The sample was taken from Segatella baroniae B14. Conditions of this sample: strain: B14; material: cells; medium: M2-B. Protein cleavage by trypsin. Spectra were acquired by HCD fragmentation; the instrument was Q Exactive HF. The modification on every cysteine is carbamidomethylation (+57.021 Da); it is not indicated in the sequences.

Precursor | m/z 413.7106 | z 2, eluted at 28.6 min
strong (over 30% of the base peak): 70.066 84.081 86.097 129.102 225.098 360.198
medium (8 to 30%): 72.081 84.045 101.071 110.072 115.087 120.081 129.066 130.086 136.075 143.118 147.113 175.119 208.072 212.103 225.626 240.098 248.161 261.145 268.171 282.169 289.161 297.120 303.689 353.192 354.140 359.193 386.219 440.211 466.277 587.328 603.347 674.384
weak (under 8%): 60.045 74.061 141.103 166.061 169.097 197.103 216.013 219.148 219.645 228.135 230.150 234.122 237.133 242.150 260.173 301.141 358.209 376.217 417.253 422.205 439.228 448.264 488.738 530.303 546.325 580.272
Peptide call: [Gln->pyro-Glu]-QQGGIANR
Certainty: confident
Molecular formula: C33H55N13O12; Precursor mass error: -3.2 ppm; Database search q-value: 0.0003; Protein: Uncharacterized protein (PBR_2219, D8DWZ1); Species: Segatella baroniae; Order not fixed by the main ion series: Q1-Q2
Assignments: a1 84.045, immonium L/I 86.097, immonium Q 101.071, y1 175.119, a2 212.103, internal GGI 228.135, b2 240.098, internal GIA 242.150, y2 289.161, b3 297.120, b4 354.140, y3 360.198, y5 530.303, y6 587.328
Further peaks fit a co-eluting peptide: SHKIPAGGLQTK, charge 3, m/z 412.91; its peaks: y1 147.113, b2 225.098, y2 248.161, b3 353.192, y3 376.217, b4 466.277, y5 546.325, y6 603.347, y7 674.384